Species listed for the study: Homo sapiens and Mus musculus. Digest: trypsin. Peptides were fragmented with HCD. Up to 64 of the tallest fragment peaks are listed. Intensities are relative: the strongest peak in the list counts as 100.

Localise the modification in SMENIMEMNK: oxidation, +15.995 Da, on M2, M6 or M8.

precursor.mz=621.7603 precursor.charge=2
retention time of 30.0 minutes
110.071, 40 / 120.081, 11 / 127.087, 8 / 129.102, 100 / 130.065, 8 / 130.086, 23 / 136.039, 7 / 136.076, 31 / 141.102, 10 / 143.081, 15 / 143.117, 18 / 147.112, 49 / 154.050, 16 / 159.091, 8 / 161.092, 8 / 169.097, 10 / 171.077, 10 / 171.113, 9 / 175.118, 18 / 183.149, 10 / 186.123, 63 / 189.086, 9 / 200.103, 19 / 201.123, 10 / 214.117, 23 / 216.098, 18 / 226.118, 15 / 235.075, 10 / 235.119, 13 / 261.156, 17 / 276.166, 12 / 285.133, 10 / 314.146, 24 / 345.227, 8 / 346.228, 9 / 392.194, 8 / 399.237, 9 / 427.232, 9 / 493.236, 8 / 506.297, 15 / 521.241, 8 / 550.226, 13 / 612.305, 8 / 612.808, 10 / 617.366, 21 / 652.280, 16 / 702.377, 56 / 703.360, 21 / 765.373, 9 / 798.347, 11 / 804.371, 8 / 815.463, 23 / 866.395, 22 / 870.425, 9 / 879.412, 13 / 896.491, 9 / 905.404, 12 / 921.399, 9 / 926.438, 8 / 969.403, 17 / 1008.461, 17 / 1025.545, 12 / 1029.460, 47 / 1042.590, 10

The site that agrees with y5 at 652.280, y7 at 879.412 and y8 at 1008.461 is M2 and not M6. Evidence: y5 at 652.280, y7 at 879.412 and y8 at 1008.461. Fits M2. Does not fit M8. The modification sits at M2, so the peptide is SM[+15.9949]ENIMEMNK.

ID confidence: secure
Peak labels: y1-H2O at 129.102, y1-NH3 at 130.086, y1 at 147.112, b2-CH4SO at 171.077, b2 at 235.075, y2 at 261.156, y3 at 392.194, y4 at 521.241, y5 at 652.280, y6 at 765.373, y7 at 879.412, y8 at 1008.461